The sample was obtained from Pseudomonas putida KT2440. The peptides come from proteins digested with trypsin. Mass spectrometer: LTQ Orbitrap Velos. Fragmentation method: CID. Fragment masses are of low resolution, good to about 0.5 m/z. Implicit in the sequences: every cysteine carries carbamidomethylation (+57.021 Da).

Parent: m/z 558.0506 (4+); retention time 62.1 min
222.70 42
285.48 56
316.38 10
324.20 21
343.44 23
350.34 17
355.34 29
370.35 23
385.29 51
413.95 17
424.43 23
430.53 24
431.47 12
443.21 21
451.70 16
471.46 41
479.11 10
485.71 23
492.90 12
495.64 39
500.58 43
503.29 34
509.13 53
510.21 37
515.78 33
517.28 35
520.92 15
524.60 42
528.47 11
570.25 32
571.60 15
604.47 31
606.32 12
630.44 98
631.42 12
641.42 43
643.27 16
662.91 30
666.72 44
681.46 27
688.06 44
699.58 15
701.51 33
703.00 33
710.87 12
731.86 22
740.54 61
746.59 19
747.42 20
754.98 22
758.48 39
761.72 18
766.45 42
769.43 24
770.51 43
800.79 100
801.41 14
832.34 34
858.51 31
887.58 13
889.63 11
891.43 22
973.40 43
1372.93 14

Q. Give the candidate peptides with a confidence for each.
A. KLGTVAQAVDQACEGAISAVLK
ID confidence: 99%

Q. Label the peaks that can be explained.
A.
b8++ 385.29
y4 430.53
y5 517.28
b6 570.25
y6 630.44
y6 M+1 631.42
y13++ or b7-NH3 681.46
y7 701.51
y8 758.48
y15++ 766.45
b8 769.43
b16++ 800.79
y9 887.58
b18-H2O++ 891.43

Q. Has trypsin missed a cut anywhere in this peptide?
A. 1, on the C-terminal side of K1.